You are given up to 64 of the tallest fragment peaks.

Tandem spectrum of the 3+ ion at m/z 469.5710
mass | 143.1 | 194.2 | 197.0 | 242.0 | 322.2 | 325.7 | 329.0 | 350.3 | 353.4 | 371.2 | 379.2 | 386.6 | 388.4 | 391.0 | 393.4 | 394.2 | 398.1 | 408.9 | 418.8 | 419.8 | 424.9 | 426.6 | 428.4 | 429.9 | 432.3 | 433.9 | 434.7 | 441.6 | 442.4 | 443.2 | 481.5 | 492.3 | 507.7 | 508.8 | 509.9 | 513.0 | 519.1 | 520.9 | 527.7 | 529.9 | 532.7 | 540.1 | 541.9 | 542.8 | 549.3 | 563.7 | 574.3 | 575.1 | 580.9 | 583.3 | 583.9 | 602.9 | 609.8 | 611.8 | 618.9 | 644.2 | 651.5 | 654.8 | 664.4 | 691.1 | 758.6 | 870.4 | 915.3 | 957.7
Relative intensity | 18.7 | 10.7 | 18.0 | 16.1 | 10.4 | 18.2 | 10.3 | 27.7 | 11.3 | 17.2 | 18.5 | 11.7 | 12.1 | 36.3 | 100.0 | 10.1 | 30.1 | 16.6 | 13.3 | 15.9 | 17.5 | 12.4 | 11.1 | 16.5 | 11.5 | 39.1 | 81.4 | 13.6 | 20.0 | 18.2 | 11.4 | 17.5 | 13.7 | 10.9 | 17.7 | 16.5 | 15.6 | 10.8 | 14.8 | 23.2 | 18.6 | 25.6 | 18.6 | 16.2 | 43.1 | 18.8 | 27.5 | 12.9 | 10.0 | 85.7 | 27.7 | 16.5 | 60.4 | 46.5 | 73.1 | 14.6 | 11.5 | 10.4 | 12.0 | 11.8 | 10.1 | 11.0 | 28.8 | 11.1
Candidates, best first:
  [+57.0215]-LAEKEETGVAM[+15.9949]R (confidence 0.80)
  other (confidence 0.20)
Annotation: 393.4 = y3; 583.3 = y10^2+; 618.9 = y11^2+; 549.3 = y5; 915.3 = b8; 143.1 = a1; 379.2 = b6^2+; 325.7 = y6^2+; 492.3 = y4; 371.2 = b3; 429.9 = b7^2+; 519.1 = y9^2+; 507.7 = b9^2+; 322.2 = y2; 394.2 = y3 isotope

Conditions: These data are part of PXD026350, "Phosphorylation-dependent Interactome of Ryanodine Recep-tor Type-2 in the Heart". The specimen is from Mus musculus. The study maps proteins that bind the cardiac ryanodine receptor RyR2 in mouse ventricles and asks how phosphorylation at serine 2814 changes these interactions. Wild-type ventricular lysates were pulled down with anti-RyR2 antibody, IgG isotype control or beads only. Parallel anti-RyR2 pull-downs were done from wild-type, S2814A (non-phosphorylatable) and S2814D (phosphomimetic) knock-in mice. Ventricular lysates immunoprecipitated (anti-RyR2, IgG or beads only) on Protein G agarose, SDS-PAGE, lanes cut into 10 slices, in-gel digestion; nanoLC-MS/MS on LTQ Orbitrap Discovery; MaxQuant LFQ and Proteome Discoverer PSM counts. Recorded for this sample: material: heart ventricle lysate. Protease for the digest: trypsin. MS2 spectra: CID, acquired on LTQ Orbitrap Discovery. Fragment tolerance: 0.5 m/z.